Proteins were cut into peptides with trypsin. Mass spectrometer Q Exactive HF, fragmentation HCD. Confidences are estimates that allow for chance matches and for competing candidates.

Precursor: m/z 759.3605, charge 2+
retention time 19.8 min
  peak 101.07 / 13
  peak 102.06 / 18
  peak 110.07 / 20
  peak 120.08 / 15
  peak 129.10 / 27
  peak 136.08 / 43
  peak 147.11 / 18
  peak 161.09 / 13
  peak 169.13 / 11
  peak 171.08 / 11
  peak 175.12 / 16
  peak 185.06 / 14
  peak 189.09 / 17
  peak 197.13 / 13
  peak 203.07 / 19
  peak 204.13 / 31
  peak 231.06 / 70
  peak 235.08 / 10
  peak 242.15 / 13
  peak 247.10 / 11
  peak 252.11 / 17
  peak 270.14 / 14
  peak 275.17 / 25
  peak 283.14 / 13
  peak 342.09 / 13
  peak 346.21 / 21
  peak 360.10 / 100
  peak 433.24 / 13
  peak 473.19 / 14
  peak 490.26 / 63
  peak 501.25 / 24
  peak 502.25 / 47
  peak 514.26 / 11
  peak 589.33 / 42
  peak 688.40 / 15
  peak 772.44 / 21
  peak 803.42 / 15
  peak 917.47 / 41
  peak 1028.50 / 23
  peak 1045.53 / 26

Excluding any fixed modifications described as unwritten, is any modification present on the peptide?
None.

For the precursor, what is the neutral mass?
1516.706 Da; that is (m/z − 1.00728) times 2.

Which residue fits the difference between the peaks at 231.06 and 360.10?
The distance between the peaks is 129.04, which fits the residue mass of glutamate (E), 129.04.

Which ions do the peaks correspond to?
b3 at 360.10, b2 at 231.06, y6 at 490.26, y7 at 589.33, y10 at 917.47, y2 at 204.13, y1-H2O at 129.10, y11 at 1045.53, y3 at 275.17, y11-NH3 at 1028.50, y4 at 346.21, a2 at 203.07, y1 at 147.11, immonium E at 102.06, y8 at 688.40, y9 at 803.42, b4 at 473.19, int LQ at 242.15, immonium Q at 101.07, y5 at 433.24, b3-H2O at 342.09, y11-H2O++ at 514.26

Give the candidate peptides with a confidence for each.
DDELQNDVVGSAAGK - very high, 99%

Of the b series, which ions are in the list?
b2, b3 and b4.